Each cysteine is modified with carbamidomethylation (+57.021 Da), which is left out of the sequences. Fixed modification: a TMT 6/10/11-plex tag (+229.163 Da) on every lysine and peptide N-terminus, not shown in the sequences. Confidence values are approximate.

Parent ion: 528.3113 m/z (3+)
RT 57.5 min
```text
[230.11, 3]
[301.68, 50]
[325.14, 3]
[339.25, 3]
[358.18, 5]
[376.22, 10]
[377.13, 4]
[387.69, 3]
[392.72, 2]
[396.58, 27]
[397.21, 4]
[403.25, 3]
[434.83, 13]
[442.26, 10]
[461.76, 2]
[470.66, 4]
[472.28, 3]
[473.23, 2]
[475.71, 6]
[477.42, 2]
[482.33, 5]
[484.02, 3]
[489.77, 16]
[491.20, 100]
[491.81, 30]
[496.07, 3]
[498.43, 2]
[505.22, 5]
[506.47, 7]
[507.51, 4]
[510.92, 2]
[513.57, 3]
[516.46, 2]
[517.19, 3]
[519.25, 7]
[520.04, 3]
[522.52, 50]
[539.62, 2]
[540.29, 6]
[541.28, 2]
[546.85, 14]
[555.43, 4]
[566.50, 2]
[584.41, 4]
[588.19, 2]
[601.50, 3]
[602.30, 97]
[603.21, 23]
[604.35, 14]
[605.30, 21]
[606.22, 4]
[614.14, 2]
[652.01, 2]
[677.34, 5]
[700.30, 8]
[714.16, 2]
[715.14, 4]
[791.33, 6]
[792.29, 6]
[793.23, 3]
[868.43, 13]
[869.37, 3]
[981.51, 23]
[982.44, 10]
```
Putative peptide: QGSPTPALPEK
ID confidence: 99%
PTMs: only the fixed ones
Formula: C65[13C]8H121N15[15N]2O21
Calculated monoisotopic mass: 1581.9132 Da
Precursor mass error: -0.7 ppm
Intensity explained: 60%
Bonds covered: 5 of 10
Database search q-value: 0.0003
Peak identities:
y_3++	301.68
y_1+	376.22
b_2-H2O+	397.21
b_7++	434.83
y_6++	442.26
b_8++	491.20
y_2+	505.22
precursor-H2O+++	522.52
y_3+	602.30
y_3+ M+1	603.21
b_5+	700.30
b_7+	868.43
b_7+ M+1	869.37
b_8+	981.51
b_8+ M+1	982.44

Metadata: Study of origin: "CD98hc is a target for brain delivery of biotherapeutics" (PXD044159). In terms of species, the sample is from Homo sapiens. The protease here was trypsin. Acquisition details: instrument Orbitrap Fusion, fragmentation CID. Fragment tolerance: 0.5 m/z.